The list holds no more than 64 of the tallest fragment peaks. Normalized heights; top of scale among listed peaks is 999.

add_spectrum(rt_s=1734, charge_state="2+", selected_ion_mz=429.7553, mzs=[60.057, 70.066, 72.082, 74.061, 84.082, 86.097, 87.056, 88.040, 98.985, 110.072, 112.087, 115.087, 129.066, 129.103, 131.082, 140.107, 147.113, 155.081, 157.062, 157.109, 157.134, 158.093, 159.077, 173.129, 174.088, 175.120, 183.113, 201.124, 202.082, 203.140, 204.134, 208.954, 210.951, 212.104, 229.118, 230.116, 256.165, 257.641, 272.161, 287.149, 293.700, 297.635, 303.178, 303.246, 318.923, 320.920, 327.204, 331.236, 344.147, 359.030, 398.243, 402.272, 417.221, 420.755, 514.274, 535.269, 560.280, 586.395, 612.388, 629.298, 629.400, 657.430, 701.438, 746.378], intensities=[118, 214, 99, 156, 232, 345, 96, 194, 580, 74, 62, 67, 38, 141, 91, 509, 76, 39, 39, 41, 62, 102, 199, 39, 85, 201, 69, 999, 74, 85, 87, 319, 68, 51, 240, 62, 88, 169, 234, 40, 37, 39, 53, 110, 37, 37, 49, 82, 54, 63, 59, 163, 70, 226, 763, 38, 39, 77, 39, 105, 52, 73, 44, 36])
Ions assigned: 147.113: y1; 331.236: y2; 402.272: y3; 586.395: y4; 293.700: y4^2; 657.430: y5; 202.082: b2; 129.103: y1-H2O; 87.056: a1; 174.088: a2; 420.755: parent-H2O^2; 84.082: imm(K-NH3)
Plausible peptides: {"NSAK[+56.0262]AK[+56.0262]K": "40%"}
Measured neutral mass: 857.496 Da

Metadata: Species sampled: Homo sapiens. Sample details: strain: U2OS; material: cells (histone gel bands from total extract). Digestion enzyme: trypsin. Acquisition details: instrument Q Exactive HF, fragmentation HCD.